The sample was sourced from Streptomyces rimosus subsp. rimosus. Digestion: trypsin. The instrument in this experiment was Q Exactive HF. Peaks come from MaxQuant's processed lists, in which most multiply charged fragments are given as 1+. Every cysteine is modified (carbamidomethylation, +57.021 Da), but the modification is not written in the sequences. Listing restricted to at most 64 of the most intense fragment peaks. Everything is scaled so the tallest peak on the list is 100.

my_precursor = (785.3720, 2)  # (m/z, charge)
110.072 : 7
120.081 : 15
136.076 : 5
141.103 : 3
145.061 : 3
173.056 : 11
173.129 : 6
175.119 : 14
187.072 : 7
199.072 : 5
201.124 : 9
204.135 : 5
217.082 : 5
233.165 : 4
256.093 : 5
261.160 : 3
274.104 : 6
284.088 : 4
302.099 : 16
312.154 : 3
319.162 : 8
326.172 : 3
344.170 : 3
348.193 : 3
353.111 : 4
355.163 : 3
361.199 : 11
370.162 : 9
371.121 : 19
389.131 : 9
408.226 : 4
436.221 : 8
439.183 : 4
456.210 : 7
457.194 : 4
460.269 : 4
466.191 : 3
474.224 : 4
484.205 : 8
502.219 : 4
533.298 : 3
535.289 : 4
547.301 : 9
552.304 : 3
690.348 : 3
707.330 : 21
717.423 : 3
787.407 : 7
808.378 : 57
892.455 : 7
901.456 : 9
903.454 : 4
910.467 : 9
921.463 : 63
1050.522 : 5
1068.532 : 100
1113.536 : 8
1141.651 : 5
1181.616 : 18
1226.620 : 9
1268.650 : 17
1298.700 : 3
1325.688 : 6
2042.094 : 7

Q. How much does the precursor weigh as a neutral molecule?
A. Mass (neutral) 1568.729 Da, computed as (m/z − 1.00728) × 2.

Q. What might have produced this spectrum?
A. DGESLFLTCSVWR (prob. 0.99)

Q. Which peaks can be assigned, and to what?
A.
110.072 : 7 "unassigned"
120.081 : 15 "imm(F)"
136.076 : 5 "unassigned"
141.103 : 3 "unassigned"
145.061 : 3 "a2"
173.056 : 11 "b2"
173.129 : 6 "SL-CO internal"
175.119 : 14 "y1"
187.072 : 7 "GE internal"
199.072 : 5 "ES-H2O internal"
201.124 : 9 "SL internal"
204.135 : 5 "unassigned"
217.082 : 5 "ES internal"
233.165 : 4 "LF-CO internal"
256.093 : 5 "unassigned"
261.160 : 3 "LF internal"
274.104 : 6 "a3"
284.088 : 4 "b3-H2O"
302.099 : 16 "b3"
312.154 : 3 "unassigned"
319.162 : 8 "unassigned"
326.172 : 3 "unassigned"
344.170 : 3 "y2-NH3"
348.193 : 3 "SLF internal"
353.111 : 4 "unassigned"
355.163 : 3 "unassigned"
361.199 : 11 "y2"
370.162 : 9 "unassigned"
371.121 : 19 "b4-H2O"
389.131 : 9 "b4"
408.226 : 4 "unassigned"
436.221 : 8 "unassigned"
439.183 : 4 "unassigned"
456.210 : 7 "unassigned"
457.194 : 4 "unassigned"
460.269 : 4 "y3"
466.191 : 3 "unassigned"
474.224 : 4 "a5"
484.205 : 8 "b5-H2O"
502.219 : 4 "b5"
533.298 : 3 "unassigned"
535.289 : 4 "unassigned"
547.301 : 9 "y4"
552.304 : 3 "unassigned"
690.348 : 3 "y11-H2O++"
707.330 : 21 "y5"
717.423 : 3 "unassigned"
787.407 : 7 "unassigned"
808.378 : 57 "y6"
892.455 : 7 "unassigned"
901.456 : 9 "unassigned"
903.454 : 4 "y7-H2O"
910.467 : 9 "unassigned"
921.463 : 63 "y7"
1050.522 : 5 "y8-H2O"
1068.532 : 100 "y8"
1113.536 : 8 "unassigned"
1141.651 : 5 "unassigned"
1181.616 : 18 "y9"
1226.620 : 9 "unassigned"
1268.650 : 17 "y10"
1298.700 : 3 "unassigned"
1325.688 : 6 "unassigned"
2042.094 : 7 "unassigned"

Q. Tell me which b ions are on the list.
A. b2, b3, b4 and b5.

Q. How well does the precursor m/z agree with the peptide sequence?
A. The m/z calculates to 785.3719, so the error is +0.1 ppm.

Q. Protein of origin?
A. Single-stranded DNA-binding protein (ssb2, A0ABY3Z4A6), residues 49 to 61.

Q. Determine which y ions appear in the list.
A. y1, y2, y3, y4, y5, y6, y7, y8, y9 and y10.